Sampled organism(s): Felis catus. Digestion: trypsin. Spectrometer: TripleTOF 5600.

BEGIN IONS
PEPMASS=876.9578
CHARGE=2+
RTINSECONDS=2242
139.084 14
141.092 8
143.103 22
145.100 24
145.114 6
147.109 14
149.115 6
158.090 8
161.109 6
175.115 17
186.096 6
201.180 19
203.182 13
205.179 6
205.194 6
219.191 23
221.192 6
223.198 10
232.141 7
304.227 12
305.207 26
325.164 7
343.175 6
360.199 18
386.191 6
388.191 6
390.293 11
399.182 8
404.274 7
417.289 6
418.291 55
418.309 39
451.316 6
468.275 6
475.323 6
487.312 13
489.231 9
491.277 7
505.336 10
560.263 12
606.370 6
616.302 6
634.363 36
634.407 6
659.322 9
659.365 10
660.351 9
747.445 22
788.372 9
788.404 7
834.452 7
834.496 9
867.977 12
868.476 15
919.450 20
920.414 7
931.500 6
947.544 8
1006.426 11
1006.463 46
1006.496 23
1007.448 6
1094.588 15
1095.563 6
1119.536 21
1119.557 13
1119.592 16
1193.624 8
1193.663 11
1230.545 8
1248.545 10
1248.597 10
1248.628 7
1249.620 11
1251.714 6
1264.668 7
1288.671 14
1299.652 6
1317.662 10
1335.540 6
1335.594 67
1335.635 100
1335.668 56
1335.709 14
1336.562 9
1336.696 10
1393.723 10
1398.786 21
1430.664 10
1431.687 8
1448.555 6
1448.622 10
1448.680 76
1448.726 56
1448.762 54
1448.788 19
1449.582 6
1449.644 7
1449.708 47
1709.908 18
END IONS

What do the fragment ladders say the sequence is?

The precursor sits at m/z 876.9578 with charge 2+, so the neutral mass is 1751.901 Da.

y series, read from the C-terminus, beginning at water plus a proton (19.018):
y2 232.141: +213.123 = a mass that would fit G + R, or N + V
y3 360.199: +128.058 = Q
y? 788.404: +428.205 = a gap (residues unknown)
y? 1006.463: +218.059 = a mass that would fit A + M(+15.99), or M + S
y? 1119.536: +113.073 = L/I
y? 1248.597: +129.061 = E
y? 1335.635: +87.038 = S
Subtract the last y ion from the whole peptide (MH+): 417.27 = L/I with the terminal +304.21

Start at 1.007 (a proton) and follow the b series from the N-terminus:
b1 418.291: +417.284 = L/I with the terminal +304.21
b2 505.336: +87.045 = S
b3 634.363: +129.027 = E
b4 747.445: +113.082 = L/I
b5 834.496: +87.051 = S
b7 1094.588: +260.092 = a mass that would fit E + M
b? 1393.723: +299.135 = a gap (residues unknown)
Last b ion to MH+ minus water: 341.17 = a gap (residues unknown)

The complement of y 788.404 lies 131.02 from b 834.496: M
The complement of y 788.404 lies 129.08 from b 1094.588: E

Partial sequence: [+304.2054]-LSELSME{299.135}Q{213.123}. Read L as L or I.

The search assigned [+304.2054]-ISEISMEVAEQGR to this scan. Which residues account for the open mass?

VAE accounts for the 299.135 gap (calc. 299.148).
GR accounts for the 213.123 gap (calc. 213.123).
Its calculated mass is 1751.903 Da, and the precursor gives 1751.901.

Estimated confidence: near certain
Ion assignments: 158.09: y1-NH3 | 232.14: y2 | 343.18: y3-NH3 | 360.20: y3 | 386.19: y7-NH3++ | 418.29: b1 | 487.31: b2-H2O | 505.34: b2 | 606.37: a3 | 634.36: b3 | 747.45: b4 | 788.40: y7 | 834.50: b5 | 1006.46: y9 | 1094.59: b7 | 1119.54: y10 | 1193.62: b8 | 1248.60: y11 | 1264.67: b9 | 1335.64: y12 | 1393.72: b10